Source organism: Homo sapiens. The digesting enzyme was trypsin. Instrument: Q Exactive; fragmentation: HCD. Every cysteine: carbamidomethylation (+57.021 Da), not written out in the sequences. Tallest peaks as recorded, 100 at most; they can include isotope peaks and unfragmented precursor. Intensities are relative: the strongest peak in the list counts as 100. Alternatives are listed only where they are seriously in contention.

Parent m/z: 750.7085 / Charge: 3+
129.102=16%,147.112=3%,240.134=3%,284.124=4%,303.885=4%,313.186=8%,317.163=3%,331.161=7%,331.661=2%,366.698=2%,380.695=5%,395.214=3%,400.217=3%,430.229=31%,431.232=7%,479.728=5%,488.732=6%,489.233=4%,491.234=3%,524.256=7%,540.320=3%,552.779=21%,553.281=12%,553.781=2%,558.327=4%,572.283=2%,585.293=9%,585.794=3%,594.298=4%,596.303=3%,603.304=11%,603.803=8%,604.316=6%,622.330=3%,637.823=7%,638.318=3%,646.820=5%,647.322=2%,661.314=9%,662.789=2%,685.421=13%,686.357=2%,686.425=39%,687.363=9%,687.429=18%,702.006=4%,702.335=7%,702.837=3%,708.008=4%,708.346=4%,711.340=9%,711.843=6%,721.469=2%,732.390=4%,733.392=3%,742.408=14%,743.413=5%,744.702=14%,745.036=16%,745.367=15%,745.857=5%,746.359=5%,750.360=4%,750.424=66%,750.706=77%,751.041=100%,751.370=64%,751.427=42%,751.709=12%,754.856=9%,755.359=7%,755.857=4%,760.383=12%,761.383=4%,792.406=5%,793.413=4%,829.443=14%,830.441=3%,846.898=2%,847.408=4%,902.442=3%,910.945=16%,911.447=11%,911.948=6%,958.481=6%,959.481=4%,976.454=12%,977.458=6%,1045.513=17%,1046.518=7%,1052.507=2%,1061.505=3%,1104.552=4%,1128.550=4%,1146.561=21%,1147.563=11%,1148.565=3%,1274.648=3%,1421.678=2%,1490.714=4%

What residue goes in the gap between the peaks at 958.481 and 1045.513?
Gap of 87.032 observed, consistent with residue mass 87.032 for serine (S).

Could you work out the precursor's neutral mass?
By the relation M = (m/z − 1.00728) × 3, M is 2249.104 Da.

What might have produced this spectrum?
RTHEHVSEKTSESPSKPGEK, 0.99

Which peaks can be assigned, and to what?
129.10: y1-H2O; 147.11: y1; 284.12: internal PGE; 313.19: internal PSK; 331.16: b5++; 331.66: b5++ 13C; 380.70: b6++; 395.21: b3; 400.22: internal SPSK; 430.23: y4; 431.23: y4 13C; 479.73: b8-H2O++; 488.73: b8++; 489.23: b8++ 13C; 524.26: b4; 552.78: b9++; 553.28: b9++ 13C; 553.78: b9++ 13C2; 558.33: y5; 594.30: b10-H2O++; 596.30: internal PSKPGE; 603.30: b10++; 603.80: b10++ 13C; 646.82: b11++; 647.32: b11++ 13C; 661.31: b5; 702.34: b12-H2O++; 702.84: b12-H2O++ 13C; 711.34: b12++; 711.84: b12++ 13C; 732.39: a6; 733.39: a6 13C; 742.41: y7; 743.41: y7 13C; 744.70: p-H2O+++; 745.04: p-H2O+++ 13C; 745.37: p-H2O+++ 13C2; 750.71: p+++; 751.04: p+++ 13C; 751.37: p+++ 13C2; 751.71: p+++ 13C3; 754.86: b13++; 755.36: b13++ 13C; 755.86: b13++ 13C2; 760.38: b6; 761.38: b6 13C; 829.44: y8; 830.44: y8 13C; 846.90: b15++; 847.41: b7; 910.95: b16++; 911.45: b16++ 13C; 911.95: b16++ 13C2; 958.48: y9; 959.48: y9 13C; 976.45: b8; 977.46: b8 13C; 1045.51: y10; 1046.52: y10 13C; 1052.51: b19++; 1104.55: b9; 1128.55: y11-H2O; 1146.56: y11; 1147.56: y11 13C; 1148.57: y11 13C2; 1274.65: y12; 1421.68: b12

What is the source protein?
Isoform 5 of Calpastatin (CAST, P20810-5), residues 22 to 41.

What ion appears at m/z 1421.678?
m/z 1421.678 is b12: the first 12 residues (RTHEHVSEKTSE), charge 1+.